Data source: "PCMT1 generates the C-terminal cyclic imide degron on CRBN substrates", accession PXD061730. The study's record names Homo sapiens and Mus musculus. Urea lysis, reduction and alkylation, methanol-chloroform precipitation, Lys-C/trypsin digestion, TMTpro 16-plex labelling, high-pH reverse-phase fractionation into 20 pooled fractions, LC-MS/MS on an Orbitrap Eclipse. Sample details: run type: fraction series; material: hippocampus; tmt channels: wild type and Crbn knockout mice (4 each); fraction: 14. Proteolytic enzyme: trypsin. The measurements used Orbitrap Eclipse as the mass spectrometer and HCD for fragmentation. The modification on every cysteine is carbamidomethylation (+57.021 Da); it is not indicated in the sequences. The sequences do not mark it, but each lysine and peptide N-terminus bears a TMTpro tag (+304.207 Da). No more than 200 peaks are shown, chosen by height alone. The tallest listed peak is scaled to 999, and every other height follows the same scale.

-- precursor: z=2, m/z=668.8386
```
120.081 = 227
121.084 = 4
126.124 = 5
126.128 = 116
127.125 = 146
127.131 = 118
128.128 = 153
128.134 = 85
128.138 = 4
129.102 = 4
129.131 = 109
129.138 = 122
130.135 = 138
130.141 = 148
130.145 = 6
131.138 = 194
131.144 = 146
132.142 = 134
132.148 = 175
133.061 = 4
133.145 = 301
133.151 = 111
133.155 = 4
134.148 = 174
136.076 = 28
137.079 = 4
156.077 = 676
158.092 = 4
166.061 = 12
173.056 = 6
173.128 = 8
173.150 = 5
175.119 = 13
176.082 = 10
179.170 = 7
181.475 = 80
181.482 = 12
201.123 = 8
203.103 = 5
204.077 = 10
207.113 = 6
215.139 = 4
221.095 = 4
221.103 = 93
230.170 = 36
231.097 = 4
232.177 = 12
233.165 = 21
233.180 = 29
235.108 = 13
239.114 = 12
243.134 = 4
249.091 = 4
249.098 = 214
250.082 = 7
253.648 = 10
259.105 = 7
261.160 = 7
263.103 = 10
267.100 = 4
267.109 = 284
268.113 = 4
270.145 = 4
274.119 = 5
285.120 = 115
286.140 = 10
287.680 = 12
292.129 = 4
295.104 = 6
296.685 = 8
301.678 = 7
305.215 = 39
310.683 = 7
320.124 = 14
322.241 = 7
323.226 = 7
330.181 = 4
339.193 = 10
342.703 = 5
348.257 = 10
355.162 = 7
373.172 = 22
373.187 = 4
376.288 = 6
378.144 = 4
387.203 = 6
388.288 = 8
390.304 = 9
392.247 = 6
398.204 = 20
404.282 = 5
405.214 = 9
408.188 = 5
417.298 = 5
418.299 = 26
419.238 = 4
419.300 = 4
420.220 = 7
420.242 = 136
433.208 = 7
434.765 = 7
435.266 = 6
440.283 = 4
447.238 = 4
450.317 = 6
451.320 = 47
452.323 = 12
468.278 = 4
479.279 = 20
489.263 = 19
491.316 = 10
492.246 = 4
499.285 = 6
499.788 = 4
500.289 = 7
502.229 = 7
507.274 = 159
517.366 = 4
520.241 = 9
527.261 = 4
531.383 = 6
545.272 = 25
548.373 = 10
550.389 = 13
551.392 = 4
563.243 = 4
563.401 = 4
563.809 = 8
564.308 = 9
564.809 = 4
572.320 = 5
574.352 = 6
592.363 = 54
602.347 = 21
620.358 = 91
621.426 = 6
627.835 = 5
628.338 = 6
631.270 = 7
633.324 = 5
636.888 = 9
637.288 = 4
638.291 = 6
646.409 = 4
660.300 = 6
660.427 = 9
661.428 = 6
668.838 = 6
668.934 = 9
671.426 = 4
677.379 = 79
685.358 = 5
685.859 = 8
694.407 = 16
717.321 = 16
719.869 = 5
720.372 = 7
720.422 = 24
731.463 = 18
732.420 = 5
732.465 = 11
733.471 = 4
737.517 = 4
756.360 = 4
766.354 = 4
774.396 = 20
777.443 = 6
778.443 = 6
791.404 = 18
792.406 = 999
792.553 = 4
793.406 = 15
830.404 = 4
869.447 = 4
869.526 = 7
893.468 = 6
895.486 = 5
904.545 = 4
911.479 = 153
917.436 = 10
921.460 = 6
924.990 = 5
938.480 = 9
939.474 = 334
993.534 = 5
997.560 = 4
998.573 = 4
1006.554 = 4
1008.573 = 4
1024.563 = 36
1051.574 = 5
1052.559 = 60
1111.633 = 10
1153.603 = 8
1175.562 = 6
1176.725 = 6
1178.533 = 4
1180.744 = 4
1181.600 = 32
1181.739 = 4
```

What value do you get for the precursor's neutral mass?
(m/z − 1.00728) × 2 = 1335.663 Da.

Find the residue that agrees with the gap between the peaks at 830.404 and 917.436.
The interval measures 87.032 and matches serine (S), residue mass 87.032.

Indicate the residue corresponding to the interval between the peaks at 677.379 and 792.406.
A gap of 115.027 fits aspartate (D), residue mass 115.027.

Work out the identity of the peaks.
156.077 y1, 285.120 y2, 398.204 y3, 545.272 y4, 660.300 y5, 717.321 y6, 830.404 y7, 917.436 y8, 420.242 b1, 507.274 b2, 620.358 b3, 677.379 b4, 792.406 b5, 939.474 b6, 1052.559 b7, 1181.600 b8, 267.109 y2-H2O, 527.261 y4-H2O, 489.263 b2-H2O, 602.347 b3-H2O, 774.396 b5-H2O, 921.460 b6-H2O, 392.247 a1, 479.279 a2, 592.363 a3, 911.479 a6, 1024.563 a7, 1153.603 a8, 668.838 parent^2, 173.056 int(GD), 173.128 int(SL-CO), 201.123 int(SL), 215.139 int(IE-CO), 233.165 int(FI-CO), 235.108 int(DF-CO), 243.134 int(IE), 261.160 int(FI), 263.103 int(DF), 286.140 int(LGD), 320.124 int(GDF), 373.172 int(SLGD), 433.208 int(LGDF), 120.081 imm(F), 305.215 whole tag, 126.124 reporter, 126.128 reporter, 127.125 reporter, 127.131 reporter, 128.128 reporter, 128.134 reporter, 128.138 reporter, 129.131 reporter, 129.138 reporter, 130.135 reporter, 130.141 reporter, 130.145 reporter, 131.138 reporter, 131.144 reporter, 132.142 reporter, 132.148 reporter, 133.145 reporter, 133.151 reporter, 133.155 reporter, 134.148 reporter, 121.084 imm(F) M+1, 268.113 y2-H2O M+1, 793.406 b5 M+1

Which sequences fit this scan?
DSLGDFIEH
Est. probability: 99%

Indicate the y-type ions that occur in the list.
y1, y2, y3, y4, y5, y6, y7 and y8.

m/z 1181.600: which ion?
The peak at m/z 1181.600 is the ion b8, which here means the first 8 residues (DSLGDFIE), charge 1+.